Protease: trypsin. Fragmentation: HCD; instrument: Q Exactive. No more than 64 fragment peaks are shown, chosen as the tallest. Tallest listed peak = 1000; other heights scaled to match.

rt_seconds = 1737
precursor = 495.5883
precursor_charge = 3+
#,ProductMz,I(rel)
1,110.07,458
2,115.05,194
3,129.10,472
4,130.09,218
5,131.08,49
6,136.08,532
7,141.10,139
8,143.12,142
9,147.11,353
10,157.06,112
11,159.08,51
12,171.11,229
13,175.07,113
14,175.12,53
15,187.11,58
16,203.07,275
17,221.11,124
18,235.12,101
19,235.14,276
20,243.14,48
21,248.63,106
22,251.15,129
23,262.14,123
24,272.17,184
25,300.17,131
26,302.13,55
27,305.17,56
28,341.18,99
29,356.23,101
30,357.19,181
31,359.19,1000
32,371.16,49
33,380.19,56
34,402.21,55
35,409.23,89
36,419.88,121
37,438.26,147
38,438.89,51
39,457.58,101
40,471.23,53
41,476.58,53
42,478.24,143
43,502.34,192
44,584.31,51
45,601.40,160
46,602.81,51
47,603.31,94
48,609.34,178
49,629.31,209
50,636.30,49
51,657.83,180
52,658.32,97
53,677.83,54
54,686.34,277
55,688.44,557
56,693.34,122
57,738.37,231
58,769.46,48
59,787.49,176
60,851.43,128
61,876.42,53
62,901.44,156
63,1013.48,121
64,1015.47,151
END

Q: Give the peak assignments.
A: 110.07: imm(H); 115.05: int. GG; 129.10: y1-18; 130.09: y1-17; 136.08: imm(Y); 143.12: a2; 147.11: y1; 171.11: b2; 235.12: int. HP; 248.63: y4(2+); 251.15: int. LH; 262.14: y2; 272.17: int. GK[+114.0429]-28; 300.17: int. GK[+114.0429]; 305.17: y5(2+); 341.18: y3-18; 357.19: int. K[+114.0429]N; 359.19: y3; 380.19: int. ELH; 419.88: y9(3+); 438.89: y10(3+); 471.23: int. GGK[+114.0429]N; 478.24: y4-18; 584.31: b5; 603.31: b10-18(2+); 609.34: y5; 629.31: y9(2+); 657.83: y10(2+); 677.83: y11-17(2+); 686.34: y11(2+); 876.42: b7; 901.44: y7; 1015.47: y8

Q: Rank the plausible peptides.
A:
  LGGK[+114.0429]NYELHPDK, 99%